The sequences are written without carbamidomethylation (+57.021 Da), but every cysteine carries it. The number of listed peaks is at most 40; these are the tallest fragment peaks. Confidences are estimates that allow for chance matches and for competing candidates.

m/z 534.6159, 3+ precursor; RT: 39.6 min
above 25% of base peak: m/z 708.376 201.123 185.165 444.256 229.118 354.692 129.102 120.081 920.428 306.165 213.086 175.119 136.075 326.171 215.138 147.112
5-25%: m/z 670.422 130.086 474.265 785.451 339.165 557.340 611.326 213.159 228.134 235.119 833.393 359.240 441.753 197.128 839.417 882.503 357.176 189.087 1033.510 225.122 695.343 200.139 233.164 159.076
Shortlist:
1. LVELNLSGKDEQEK (confidence 90%)
Modified residues: none
Chemical formula: C68H116N18O26
Calculated mass: 1600.8308 Da
Cleavages seen: 5 of 13
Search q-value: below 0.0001
Observed mass: 1600.826 Da
Order taken from the database: L1-V2, E3-N5, G8-E13
Marked peaks:
m/z 129.102: y1-H2O
m/z 130.086: y1-NH3
m/z 147.112: y1
m/z 185.165: a2
m/z 213.159: b2
m/z 695.343: y12++
m/z 833.393: y7
m/z 920.428: y8
m/z 1033.510: y9
Likely co-fragmented peptide: GEPDIIPATR, 2+, precursor 534.79. Ions: y1 175.119, y4 444.256, y5 557.340, y6 670.422, y7 785.451, y8 882.503

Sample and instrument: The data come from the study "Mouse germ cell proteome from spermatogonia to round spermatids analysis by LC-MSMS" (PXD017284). The sample under study is from Mus musculus. Sample conditions: material: male germ cells; time: round spermatids; fraction: fraction 1. The enzyme used for digestion was trypsin. MS2 spectra: HCD, acquired on Q Exactive HF.